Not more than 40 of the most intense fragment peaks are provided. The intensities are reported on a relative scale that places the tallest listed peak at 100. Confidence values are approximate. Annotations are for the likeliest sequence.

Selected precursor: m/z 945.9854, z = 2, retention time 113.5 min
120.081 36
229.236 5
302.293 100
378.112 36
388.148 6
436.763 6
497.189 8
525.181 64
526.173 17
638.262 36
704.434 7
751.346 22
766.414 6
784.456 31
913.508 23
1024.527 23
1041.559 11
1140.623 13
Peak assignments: 784.456 y7, 913.508 y8 +E, 1041.559 y9 +Q, 1140.623 y10 +V, 378.112 b3 +C[+39.9949]YA, 525.181 b4 +F, 638.262 b5 +L, 751.346 b6 +L, 1024.527 y9-17, 497.189 a4, 120.081 immonium F
Leading candidate: C[+39.9949]YAFLLVQEPAQIVEK
Match confidence: uncertain
Measured neutral mass: 1889.956 Da

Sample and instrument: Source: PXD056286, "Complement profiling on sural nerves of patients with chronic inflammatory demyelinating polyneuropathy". The biological material was derived from Homo sapiens. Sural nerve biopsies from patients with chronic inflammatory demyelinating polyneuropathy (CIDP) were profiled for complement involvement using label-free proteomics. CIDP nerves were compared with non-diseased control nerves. Sample conditions: material: sural nerve. The sample was digested using trypsin. MS/MS on Q Exactive HF, fragmentation by HCD.